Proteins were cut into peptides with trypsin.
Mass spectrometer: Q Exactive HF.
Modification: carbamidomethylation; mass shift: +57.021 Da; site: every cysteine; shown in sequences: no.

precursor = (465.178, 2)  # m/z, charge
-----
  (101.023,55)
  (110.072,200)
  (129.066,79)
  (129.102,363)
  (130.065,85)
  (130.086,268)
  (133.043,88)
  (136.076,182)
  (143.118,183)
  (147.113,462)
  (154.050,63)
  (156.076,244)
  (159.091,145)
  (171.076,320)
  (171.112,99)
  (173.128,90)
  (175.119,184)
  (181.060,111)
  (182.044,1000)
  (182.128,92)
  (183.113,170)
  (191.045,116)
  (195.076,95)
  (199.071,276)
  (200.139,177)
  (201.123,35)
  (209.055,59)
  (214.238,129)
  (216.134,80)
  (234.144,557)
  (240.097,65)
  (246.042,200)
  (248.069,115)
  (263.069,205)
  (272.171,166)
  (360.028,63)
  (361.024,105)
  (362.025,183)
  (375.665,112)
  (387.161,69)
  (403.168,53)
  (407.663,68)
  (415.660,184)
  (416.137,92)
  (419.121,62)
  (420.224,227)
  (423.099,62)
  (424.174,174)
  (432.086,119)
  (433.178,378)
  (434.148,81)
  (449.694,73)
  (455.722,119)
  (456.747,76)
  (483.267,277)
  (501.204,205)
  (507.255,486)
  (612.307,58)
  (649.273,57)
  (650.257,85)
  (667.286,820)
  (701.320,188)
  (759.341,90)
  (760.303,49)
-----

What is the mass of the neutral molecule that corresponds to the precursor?
The neutral mass is 928.341 Da, from (m/z − 1.00728) × 2.

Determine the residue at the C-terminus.
The residue is lysine (K).

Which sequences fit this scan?
  DM(+15.99)CSWSK | 99%

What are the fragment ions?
{"y1 +K": 147.113, "y2 +S": 234.144, "y3 +W": 420.224, "y4 +S": 507.255, "y5 +C": 667.286, "y6^2 +M(+15.99)": 407.663, "b2 +DM(+15.99)": 263.069, "b3 +C": 423.099, "y1-18": 129.102, "y1-17": 130.086, "y2-18": 216.134, "y5-18": 649.273, "y5-17": 650.257, "y6-64^2": 375.665, "b2-64": 199.071, "prec-64^2": 433.178, "internal CSW-18": 416.137, "internal CSW": 434.148, "immonium C(cam)": 133.043, "immonium W": 159.091}

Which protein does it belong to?
Unconventional myosin-Va (Myo5a, Q99104), residues 1707 to 1713.

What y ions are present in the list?
y1, y2, y3, y4, y5 and y6.

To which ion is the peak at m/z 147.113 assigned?
m/z 147.113, ion y1, the last residue (K), charge 1+.